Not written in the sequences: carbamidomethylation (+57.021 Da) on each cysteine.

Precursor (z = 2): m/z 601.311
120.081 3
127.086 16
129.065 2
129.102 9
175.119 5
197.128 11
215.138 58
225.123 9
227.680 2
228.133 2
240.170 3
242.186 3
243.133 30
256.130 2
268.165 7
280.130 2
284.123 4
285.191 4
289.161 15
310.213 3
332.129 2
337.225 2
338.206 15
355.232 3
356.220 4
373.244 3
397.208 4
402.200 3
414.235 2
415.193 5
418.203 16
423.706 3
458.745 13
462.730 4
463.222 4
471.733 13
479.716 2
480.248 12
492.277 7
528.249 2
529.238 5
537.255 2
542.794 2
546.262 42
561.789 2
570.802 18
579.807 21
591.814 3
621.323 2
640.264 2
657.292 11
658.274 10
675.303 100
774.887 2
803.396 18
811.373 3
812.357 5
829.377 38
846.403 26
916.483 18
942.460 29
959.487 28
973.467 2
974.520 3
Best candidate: EILK[Carbamyl]EQENR
ID confidence: highly likely, 90%
Matched intensity: 69%
Cleavages seen: 7 of 8
Protein match: Parkinson disease protein 7 (PARK7, Q99497)
Organism: Homo sapiens
Measured neutral mass: 1200.607 Da
Peaks accounted for:
175.119 → y1
289.161 → y2
418.203 → y3
546.262 → y4
675.303 → y5
846.403 → y6
423.706 → y6(2+)
959.487 → y7
480.248 → y7(2+)
243.133 → b2
356.220 → b3
528.249 → y4-H2O
529.238 → y4-NH3
657.292 → y5-H2O
658.274 → y5-NH3
829.377 → y6-NH3
415.193 → y6-NH3(2+)
942.460 → y7-NH3
471.733 → y7-NH3(2+)
225.123 → b2-H2O
338.206 → b3-H2O
215.138 → a2
285.191 → internal LK[Carbamyl]
414.235 → internal LK[Carbamyl]E

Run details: Organism: Homo sapiens. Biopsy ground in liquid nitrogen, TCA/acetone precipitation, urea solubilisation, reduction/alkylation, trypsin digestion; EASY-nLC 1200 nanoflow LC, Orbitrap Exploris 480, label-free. Conditions of this sample: material: colon biopsy tissue; clinical group: severe ulcerative colitis; treatment: none (no infliximab history). Proteolytic enzyme: trypsin. Run on Orbitrap Exploris 480, fragmented with HCD.